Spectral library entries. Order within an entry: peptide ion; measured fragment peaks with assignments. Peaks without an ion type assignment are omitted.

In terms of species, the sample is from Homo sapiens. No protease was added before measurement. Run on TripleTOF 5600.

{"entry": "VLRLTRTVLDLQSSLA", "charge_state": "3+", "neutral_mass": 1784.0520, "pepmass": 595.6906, "ions": {"101.073": [5, "imm Q"], "201.123": [7, "int. TV"], "203.137": [13, "y(2)"], "470.293": [8, "b(8)++"], "526.852": [4, "b(9)++"], "584.359": [53, "b(10)++"], "640.891": [8, "b(11)++"], "704.935": [20, "b(12)++"], "739.437": [12, "b(13)-H2O++"], "739.471": [9, "b(6)"], "782.971": [69, "b(14)-H2O++"], "791.970": [54, "b(14)++"], "823.518": [5, "b(7)-NH3"], "848.521": [8, "b(15)++"], "922.575": [5, "b(8)-NH3"], "1149.719": [4, "b(10)-H2O"], "1150.708": [11, "b(10)-NH3"], "1167.704": [100, "b(10)"], "1252.801": [4, "a(11)"], "1263.788": [4, "b(11)-NH3"], "1280.784": [48, "b(11)"], "1380.866": [11, "a(12)"], "1408.891": [24, "b(12)"], "1477.895": [27, "b(13)-H2O"], "1495.913": [27, "b(13)"], "1554.924": [24, "y(14)-H2O"], "1668.026": [4, "y(15)-H2O"], "1695.999": [10, "b(15)"]}}
Reliability: confident, 99%

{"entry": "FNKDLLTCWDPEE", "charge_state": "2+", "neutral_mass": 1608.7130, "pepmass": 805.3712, "ions": {"120.082": [16, "imm F"], "259.093": [41, "y(2)-H2O"], "262.119": [11, "b(2)"], "342.136": [12, "int. DPE"], "356.139": [14, "y(3)-H2O"], "372.199": [7, "b(3)-H2O"], "374.157": [100, "y(3)"], "471.253": [9, "int. NKDL"], "487.241": [21, "b(4)-H2O"], "489.186": [13, "y(4)"], "505.240": [17, "b(4)"], "601.306": [6, "b(5)-NH3"], "618.328": [10, "b(5)"], "731.414": [7, "b(6)"], "832.454": [11, "b(7)"], "1236.572": [8, "b(10)"]}}
Reliability: confident, 99%

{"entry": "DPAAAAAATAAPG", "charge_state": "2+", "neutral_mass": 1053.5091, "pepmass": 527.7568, "ions": {"169.099": [4, "int. PA"], "173.095": [100, "y(2)"], "185.094": [2, "a(2)"], "213.090": [4, "b(2)"], "214.122": [4, "int. AAA"], "226.120": [3, "y(3)-H2O"], "240.136": [9, "int. PAA"], "244.132": [10, "y(3)"], "266.116": [3, "b(3)-H2O"], "284.123": [16, "b(3)"], "297.159": [4, "y(4)-H2O"], "311.175": [7, "int. PAAA"], "337.151": [2, "b(4)-H2O"], "355.164": [15, "b(4)"], "382.208": [10, "int. PAAAA"], "426.198": [21, "b(5)"], "453.248": [9, "int. PAAAAA"], "497.238": [29, "b(6)"], "568.271": [37, "b(7)"], "639.305": [30, "b(8)"], "722.352": [22, "b(9)-H2O"], "740.351": [20, "b(9)"], "793.382": [37, "b(10)-H2O"], "811.384": [17, "b(10)"], "864.410": [16, "b(11)-H2O"], "882.426": [60, "b(11)"], "1054.508": [5, "prec"]}}
Reliability: confident, 99%